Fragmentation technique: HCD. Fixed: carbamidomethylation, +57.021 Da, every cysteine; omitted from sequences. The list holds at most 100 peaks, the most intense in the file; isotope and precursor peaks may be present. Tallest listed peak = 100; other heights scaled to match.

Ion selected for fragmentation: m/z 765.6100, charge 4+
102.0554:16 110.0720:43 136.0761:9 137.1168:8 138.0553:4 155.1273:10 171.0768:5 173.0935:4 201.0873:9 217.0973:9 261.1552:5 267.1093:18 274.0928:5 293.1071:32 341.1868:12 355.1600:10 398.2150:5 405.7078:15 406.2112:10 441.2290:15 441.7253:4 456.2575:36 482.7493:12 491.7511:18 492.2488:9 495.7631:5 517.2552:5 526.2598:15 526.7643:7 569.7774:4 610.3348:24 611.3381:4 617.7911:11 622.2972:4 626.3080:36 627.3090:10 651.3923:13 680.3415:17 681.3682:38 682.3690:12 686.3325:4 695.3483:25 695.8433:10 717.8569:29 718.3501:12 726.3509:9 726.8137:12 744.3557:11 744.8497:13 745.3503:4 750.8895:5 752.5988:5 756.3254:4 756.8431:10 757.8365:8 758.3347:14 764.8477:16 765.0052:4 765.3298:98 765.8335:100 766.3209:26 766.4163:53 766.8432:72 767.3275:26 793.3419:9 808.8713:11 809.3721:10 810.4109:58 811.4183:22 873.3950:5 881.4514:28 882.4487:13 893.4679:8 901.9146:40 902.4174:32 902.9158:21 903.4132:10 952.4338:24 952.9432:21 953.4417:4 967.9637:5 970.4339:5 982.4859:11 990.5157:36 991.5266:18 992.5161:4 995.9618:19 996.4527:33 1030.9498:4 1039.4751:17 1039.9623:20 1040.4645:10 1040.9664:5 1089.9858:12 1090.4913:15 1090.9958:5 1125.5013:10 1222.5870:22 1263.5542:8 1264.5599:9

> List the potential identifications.
#1 RVAEPGAEATSSTGEESGSEHPPAVPMHNK	0.99

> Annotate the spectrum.
b8 810.4109; imm(H) 110.0720; y17 2+ 901.9146; b7 681.3682; y9 990.5157; y5 626.3080; b4 456.2575; y17 2+ 13C 902.4174; b9 881.4514; y18 2+ 952.4338; b6 610.3348; b8 13C 811.4183; y17 2+ 13C2 902.9158; y18 2+ 13C 952.9432; y19 2+ 995.9618; int. EH 267.1093; y9 13C 991.5266; b10 2+ 491.7511; y20 2+ 1039.4751; imm(E) 102.0554; b11-H2O 2+ 526.2598; b8 2+ 405.7078; b9 2+ 441.2290; y21 2+ 13C 1090.4913; b9 13C 882.4487; b10-H2O 2+ 482.7493; b7 13C 682.3690; y21 2+ 1089.9858; b7 2+ 341.1868; y14 2+ 744.3557; y15 2+ 808.8713; b10 982.4859; y5 13C 627.3090; y22 2+ 1125.5013; int. AEPG 355.1600; b8 2+ 13C 406.2112; y17 2+ 13C3 903.4132; y15 2+ 13C 809.3721; b10 2+ 13C 492.2488; int. AE 201.0873; y8 893.4679; b11-H2O 2+ 13C 526.7643; y3 398.2150; y2 261.1552; y21 2+ 13C2 1090.9958; y9 2+ 495.7631; y16 2+ 873.3950; y18 2+ 13C2 953.4417; y20-NH3 2+ 1030.9498; b12-H2O 2+ 569.7774; int. AT 173.0935; b6 13C 611.3381

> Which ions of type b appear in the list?
b4, b6, b7, b8, b9 and b10.